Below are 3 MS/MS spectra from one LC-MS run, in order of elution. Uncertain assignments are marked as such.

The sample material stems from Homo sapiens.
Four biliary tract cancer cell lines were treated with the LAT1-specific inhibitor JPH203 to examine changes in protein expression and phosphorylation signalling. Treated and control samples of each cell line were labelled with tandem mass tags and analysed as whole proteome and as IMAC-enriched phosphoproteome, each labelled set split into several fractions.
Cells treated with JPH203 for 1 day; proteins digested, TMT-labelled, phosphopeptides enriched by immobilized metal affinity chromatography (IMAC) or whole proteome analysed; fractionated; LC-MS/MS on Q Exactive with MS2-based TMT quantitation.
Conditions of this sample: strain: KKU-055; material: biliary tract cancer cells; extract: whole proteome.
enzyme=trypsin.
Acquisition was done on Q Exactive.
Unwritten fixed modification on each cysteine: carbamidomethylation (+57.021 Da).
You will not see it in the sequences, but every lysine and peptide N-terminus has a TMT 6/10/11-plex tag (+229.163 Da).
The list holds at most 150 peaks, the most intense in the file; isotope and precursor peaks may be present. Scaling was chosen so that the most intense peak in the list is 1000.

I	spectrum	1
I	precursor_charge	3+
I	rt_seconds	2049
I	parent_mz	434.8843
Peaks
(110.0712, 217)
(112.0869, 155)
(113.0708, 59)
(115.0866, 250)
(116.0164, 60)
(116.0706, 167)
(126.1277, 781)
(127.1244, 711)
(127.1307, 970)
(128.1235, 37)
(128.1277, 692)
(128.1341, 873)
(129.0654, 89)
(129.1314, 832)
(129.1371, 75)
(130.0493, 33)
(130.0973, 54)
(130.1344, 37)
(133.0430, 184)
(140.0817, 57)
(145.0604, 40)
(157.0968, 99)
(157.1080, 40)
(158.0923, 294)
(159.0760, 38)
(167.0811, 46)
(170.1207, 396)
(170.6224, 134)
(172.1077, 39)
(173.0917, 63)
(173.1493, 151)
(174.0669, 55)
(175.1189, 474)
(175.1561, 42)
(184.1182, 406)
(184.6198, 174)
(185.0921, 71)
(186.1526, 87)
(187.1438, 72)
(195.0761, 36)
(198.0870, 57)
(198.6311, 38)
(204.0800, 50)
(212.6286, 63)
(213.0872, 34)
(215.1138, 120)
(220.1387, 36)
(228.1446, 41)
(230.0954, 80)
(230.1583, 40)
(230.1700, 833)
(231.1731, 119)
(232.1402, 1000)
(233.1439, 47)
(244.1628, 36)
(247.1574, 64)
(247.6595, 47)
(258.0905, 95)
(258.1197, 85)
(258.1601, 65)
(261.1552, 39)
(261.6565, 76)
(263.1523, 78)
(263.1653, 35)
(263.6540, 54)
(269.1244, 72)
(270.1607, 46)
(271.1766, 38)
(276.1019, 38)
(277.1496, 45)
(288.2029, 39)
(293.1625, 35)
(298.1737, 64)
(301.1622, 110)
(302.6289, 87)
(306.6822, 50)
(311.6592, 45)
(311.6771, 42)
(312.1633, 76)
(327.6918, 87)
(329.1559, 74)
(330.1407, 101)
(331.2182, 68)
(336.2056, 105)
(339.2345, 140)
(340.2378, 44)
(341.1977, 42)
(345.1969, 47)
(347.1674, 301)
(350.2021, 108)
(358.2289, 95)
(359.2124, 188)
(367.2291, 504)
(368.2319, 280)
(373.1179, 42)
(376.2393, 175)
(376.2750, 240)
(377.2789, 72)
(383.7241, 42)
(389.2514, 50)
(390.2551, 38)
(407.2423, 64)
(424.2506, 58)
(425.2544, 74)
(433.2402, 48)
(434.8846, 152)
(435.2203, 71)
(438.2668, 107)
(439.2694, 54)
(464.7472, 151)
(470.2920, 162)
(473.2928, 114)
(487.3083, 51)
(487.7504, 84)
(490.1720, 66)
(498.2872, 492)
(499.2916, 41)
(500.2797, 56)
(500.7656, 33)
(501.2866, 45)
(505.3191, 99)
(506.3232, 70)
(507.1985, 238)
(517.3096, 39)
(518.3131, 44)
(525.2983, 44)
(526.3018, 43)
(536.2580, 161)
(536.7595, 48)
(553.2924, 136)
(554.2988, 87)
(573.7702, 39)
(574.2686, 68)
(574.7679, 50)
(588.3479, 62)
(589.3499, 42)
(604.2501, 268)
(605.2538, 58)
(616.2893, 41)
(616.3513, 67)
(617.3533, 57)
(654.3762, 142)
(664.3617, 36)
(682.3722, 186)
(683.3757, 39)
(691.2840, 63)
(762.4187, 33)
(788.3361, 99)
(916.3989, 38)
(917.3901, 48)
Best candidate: unknown

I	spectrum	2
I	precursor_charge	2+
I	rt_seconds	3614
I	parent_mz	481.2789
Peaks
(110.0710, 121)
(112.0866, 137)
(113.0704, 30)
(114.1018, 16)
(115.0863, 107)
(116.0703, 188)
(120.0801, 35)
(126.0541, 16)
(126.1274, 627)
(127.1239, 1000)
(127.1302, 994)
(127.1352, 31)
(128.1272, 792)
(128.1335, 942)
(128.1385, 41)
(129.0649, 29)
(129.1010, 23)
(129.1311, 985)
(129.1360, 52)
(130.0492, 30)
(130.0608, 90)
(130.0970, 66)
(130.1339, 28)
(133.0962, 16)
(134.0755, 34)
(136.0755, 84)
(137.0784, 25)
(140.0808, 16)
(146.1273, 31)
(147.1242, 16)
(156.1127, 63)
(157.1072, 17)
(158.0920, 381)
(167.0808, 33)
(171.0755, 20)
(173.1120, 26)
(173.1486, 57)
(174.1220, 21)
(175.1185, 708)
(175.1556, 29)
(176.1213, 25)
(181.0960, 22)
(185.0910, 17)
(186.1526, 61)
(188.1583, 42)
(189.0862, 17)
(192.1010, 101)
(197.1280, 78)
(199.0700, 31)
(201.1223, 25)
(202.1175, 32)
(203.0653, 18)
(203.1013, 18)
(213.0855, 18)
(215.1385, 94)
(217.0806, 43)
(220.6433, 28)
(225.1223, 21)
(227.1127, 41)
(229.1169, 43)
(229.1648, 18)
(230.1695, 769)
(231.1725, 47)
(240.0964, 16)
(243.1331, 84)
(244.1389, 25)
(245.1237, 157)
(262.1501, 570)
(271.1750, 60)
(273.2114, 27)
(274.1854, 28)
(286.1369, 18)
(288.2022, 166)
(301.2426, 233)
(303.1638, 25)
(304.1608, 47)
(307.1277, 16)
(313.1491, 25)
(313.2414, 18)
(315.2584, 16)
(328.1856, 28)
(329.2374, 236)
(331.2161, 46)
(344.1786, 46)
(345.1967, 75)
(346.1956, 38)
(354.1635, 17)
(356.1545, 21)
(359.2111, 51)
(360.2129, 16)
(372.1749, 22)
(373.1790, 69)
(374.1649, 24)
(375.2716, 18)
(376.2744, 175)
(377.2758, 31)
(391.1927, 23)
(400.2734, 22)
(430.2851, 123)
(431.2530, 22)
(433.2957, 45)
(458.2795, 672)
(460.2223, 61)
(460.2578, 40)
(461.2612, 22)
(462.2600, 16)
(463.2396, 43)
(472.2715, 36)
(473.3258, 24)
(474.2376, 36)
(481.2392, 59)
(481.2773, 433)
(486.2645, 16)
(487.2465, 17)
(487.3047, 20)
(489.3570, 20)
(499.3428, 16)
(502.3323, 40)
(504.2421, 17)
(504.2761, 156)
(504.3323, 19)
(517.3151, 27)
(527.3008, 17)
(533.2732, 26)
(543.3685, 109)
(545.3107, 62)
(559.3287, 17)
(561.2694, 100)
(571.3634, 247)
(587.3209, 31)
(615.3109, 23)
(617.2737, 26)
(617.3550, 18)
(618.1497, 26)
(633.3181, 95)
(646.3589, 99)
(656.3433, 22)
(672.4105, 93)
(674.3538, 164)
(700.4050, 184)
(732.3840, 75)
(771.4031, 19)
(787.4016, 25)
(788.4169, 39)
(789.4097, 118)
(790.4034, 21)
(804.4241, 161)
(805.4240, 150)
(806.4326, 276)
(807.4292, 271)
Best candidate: unassigned

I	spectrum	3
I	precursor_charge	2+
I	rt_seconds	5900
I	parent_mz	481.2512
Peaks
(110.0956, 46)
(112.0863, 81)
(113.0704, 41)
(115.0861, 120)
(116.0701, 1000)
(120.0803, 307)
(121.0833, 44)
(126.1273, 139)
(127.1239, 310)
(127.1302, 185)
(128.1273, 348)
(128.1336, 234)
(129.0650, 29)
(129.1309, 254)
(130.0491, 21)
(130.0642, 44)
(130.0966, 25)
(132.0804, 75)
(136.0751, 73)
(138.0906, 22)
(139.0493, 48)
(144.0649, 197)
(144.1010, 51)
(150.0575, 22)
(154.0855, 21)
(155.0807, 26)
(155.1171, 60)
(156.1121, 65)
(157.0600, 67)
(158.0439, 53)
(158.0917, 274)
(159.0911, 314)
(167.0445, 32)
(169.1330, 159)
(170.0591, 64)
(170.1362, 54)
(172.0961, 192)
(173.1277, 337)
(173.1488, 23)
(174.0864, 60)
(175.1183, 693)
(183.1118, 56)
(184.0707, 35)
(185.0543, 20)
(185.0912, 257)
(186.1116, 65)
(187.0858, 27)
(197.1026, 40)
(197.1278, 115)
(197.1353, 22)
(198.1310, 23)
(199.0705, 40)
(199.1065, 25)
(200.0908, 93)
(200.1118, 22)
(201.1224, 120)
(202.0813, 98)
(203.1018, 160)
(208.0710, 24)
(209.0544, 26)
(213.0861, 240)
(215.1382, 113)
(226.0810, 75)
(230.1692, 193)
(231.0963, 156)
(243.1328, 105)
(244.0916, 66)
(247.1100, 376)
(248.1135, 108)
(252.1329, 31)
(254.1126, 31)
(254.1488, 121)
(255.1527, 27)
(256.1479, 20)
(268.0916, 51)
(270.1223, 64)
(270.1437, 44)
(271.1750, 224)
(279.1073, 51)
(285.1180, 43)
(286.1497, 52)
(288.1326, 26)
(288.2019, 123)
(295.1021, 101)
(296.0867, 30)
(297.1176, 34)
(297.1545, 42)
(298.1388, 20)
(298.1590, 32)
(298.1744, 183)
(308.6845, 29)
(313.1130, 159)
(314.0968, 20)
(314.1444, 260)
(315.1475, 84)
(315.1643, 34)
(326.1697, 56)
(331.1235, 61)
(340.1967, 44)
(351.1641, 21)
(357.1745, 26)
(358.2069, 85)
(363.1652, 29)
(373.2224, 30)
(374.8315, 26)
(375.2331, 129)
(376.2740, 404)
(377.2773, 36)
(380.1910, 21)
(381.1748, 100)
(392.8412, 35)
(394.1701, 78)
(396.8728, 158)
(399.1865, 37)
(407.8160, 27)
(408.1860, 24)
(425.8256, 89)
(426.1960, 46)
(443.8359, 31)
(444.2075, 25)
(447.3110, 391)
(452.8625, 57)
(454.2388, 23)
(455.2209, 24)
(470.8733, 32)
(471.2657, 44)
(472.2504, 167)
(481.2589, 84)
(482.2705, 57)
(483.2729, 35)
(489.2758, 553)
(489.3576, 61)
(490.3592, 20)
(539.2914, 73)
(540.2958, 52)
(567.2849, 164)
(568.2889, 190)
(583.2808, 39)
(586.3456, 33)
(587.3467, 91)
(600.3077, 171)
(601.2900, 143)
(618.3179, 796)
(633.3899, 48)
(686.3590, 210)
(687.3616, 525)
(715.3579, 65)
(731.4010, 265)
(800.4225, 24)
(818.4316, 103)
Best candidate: unassigned